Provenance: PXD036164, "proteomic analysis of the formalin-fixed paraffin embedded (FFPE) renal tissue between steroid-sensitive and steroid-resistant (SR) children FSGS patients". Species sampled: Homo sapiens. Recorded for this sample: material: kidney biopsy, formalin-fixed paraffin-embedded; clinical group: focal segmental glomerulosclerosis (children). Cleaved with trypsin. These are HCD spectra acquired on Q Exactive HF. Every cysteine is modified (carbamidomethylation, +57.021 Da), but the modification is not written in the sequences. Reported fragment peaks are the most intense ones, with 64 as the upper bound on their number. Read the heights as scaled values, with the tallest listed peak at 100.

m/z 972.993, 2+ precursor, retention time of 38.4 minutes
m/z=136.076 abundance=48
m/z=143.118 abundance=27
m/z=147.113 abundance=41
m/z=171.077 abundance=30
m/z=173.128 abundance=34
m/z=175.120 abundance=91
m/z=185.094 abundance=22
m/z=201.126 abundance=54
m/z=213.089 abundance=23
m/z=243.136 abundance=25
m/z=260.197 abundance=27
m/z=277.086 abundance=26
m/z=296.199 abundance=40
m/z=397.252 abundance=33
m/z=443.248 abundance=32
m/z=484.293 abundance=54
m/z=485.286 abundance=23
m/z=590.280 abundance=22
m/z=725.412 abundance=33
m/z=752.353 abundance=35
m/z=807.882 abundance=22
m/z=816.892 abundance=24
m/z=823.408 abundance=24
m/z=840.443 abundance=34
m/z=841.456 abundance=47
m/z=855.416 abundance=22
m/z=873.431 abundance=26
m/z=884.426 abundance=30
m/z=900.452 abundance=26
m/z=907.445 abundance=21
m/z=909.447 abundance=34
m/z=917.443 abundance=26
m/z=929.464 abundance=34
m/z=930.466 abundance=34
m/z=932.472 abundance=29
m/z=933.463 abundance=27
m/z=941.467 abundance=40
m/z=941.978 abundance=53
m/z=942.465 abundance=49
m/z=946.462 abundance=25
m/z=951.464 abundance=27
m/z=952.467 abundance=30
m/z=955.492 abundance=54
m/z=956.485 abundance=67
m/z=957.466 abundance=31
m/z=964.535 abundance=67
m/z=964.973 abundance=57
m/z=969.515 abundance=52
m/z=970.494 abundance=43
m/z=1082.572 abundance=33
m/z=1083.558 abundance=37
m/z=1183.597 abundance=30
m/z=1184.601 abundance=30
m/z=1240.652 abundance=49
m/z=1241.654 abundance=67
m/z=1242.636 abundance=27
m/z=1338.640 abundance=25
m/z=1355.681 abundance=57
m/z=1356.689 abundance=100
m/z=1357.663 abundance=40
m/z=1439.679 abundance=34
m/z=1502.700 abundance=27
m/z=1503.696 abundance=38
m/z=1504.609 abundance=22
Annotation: y1 +K = 147.113, y2 +L = 260.197, y3 +H = 397.252, y4 +S = 484.293, y7 +DQ[Deamidated]L = 841.456, y8 +E = 970.494, y9 +L = 1083.558, y10 +T = 1184.601, y11 +G = 1241.654, y12 +N = 1355.681, y13 +M[Oxidation] = 1502.700, b2 +IS = 201.126, b4 +IE = 443.248, b5 +M[Oxidation] = 590.280, y8-H2O = 952.467, y12-NH3 = 1338.640, y14-NH3²⁺ = 807.882, y16-H2O²⁺ = 907.445, b3-H2O = 296.199, b9-H2O = 957.466, a2 = 173.128, y13 M+1 = 1503.696
Hits:
#1 ISIEM[Oxidation]NGTLEDQ[Deamidated]LSHLK [90%]
PTMs: oxidation on M5 and deamidation on Q12
Chemical formula: C82H137N21O31S
Cleavages seen: 12 of 16
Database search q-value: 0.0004
Source protein: Alpha-actinin-4 (ACTN4, O43707)
Order not shown by the fragments: I1-S2, I3-E4, D11-L13